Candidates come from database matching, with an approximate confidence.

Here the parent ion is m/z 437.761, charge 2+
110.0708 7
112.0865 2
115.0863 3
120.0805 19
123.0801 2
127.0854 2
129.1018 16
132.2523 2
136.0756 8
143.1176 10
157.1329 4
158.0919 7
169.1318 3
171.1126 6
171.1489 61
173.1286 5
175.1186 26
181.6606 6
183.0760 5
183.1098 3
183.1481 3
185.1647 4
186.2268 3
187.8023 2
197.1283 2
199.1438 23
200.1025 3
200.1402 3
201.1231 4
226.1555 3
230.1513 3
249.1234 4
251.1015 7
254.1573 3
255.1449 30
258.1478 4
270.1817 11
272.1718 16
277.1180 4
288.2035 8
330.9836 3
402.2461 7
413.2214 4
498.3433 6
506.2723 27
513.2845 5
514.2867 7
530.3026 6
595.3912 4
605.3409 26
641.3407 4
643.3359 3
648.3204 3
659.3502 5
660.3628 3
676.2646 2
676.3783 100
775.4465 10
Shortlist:
1. VVAVSFPR | 0.99
PTMs: none
Calculated monoisotopic mass: 873.5072 Da
Cleavages seen: 6 of 7
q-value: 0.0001
Source protein: Conserved protein (Rv0822c, I6WZI4)
Ions assigned: imm R-NH3 = 112.0865, imm F = 120.0805, VA-CO internal = 143.1176, y1-NH3 = 158.0919, VA internal = 171.1126, a2 = 171.1489, y1 = 175.1186, b2 = 199.1438, y2-NH3 = 255.1449, b3 = 270.1817, y2 = 272.1718, y4 = 506.2723, y5 = 605.3409, y6-NH3 = 659.3502, y6 = 676.3783, y7 = 775.4465

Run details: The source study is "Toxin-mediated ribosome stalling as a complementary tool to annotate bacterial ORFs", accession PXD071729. The sample was sourced from Mycobacterium tuberculosis H37Rv. The sample was digested using trypsin. Source instrument: Orbitrap Eclipse.